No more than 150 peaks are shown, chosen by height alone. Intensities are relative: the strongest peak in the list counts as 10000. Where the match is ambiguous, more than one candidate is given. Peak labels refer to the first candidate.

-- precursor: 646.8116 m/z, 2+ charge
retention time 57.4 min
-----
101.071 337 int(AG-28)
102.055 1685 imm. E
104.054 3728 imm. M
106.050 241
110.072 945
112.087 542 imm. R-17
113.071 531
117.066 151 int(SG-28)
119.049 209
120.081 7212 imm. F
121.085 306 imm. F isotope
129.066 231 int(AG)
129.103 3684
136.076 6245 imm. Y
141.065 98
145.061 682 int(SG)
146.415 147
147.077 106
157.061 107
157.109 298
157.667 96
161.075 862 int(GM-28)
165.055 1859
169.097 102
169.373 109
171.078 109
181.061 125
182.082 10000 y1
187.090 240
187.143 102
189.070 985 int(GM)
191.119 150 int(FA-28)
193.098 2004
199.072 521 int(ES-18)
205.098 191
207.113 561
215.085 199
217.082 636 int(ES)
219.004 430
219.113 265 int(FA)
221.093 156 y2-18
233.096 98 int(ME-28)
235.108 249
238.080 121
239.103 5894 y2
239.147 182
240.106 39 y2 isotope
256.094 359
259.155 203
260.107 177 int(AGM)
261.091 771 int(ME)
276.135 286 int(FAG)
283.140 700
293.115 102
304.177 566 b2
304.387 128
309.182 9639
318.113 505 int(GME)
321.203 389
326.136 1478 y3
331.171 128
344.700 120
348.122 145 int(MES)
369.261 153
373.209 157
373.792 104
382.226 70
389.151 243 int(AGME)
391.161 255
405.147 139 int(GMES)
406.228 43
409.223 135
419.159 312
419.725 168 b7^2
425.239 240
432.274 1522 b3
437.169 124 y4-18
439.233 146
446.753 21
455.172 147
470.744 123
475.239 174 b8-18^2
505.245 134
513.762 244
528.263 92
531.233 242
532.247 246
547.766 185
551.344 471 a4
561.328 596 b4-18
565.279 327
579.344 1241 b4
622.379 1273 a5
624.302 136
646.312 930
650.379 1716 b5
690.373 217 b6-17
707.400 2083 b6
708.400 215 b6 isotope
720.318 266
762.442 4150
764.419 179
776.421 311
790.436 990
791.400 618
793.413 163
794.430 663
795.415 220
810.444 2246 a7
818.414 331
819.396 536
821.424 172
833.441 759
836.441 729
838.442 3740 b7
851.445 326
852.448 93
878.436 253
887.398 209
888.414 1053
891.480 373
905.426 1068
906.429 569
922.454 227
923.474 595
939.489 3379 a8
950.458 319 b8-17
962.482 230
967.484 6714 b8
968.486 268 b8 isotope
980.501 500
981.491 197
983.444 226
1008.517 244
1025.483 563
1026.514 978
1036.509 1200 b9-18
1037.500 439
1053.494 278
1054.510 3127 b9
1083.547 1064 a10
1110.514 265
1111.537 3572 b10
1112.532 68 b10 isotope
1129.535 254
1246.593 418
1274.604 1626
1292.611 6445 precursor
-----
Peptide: RFKFAGMESGY
Estimated confidence: 99%
Modified residues: none
Calculated monoisotopic mass: 1291.6019 Da
Precursor error: +5.2 ppm
Share of listed intensity explained: 63%
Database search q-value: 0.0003
Taxon: Homo sapiens
Neutral mass: 1291.609 Da
Residues whose order the peaks leave open: R1-F2

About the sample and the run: Taxonomy: Homo sapiens. Experimental condition: extract: MHC class I immunoprecipitated peptides. Undigested sample; no protease applied. The data come from orbitrap.